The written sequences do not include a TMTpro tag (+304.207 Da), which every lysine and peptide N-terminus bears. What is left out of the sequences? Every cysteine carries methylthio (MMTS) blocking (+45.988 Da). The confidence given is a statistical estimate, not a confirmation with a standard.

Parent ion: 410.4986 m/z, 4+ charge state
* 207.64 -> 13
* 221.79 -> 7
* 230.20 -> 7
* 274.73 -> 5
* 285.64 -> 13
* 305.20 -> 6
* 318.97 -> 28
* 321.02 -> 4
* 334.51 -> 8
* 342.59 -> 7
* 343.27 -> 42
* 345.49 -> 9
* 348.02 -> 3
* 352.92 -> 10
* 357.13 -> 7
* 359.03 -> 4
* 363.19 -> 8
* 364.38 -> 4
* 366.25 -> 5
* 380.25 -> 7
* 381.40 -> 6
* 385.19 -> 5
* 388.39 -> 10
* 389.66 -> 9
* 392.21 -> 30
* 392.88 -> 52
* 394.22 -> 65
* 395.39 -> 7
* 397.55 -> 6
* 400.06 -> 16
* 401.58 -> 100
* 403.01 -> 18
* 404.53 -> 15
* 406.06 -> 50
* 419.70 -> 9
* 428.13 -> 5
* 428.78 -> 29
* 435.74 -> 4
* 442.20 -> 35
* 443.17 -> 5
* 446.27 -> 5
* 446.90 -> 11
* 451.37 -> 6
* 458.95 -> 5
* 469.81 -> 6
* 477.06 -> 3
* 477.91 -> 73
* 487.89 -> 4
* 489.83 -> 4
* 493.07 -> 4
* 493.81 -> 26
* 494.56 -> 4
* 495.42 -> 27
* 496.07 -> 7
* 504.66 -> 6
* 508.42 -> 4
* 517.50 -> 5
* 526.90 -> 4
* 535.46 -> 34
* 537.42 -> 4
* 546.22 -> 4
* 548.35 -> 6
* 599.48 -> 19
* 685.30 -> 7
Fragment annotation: 451.37: y1+, 548.35: y2+, 352.92: y3++, 477.91: y5++, 318.97: y5+++, 535.46: y6++, 599.48: y7++, 400.06: y7+++, 442.20: b1+, 285.64: b2++, 685.30: b3+, 343.27: b3++, 406.06: precursor-H2O++++, 443.17: b1+ M+1
Candidate: HQDHLRPK (prob. 0.90)
Modifications: only the fixed ones | Molecular formula: C60[13C]14H121N19[15N]4O18 | Monoisotopic mass: 1637.9611 Da | Mass error: +2.6 ppm | Explained intensity: 36% | Bonds covered: 6 of 7 | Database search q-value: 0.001 | Organism: Homo sapiens | Measured neutral mass: 1637.965 Da | Residues whose order the peaks leave open: H4-L5

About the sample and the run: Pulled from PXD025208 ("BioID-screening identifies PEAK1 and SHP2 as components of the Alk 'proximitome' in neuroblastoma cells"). The sample comes from Homo sapiens. Recorded for this sample: strain: neuroblastoma cell line expressing inducible ALK-BirA*; material: cells; extract: streptavidin pull-down of biotinylated proteins. The proteins underwent trypsin digestion. Instrument used: Orbitrap Fusion Lumos. Fragmentation used: CID. Fragment tolerance: 0.5 m/z.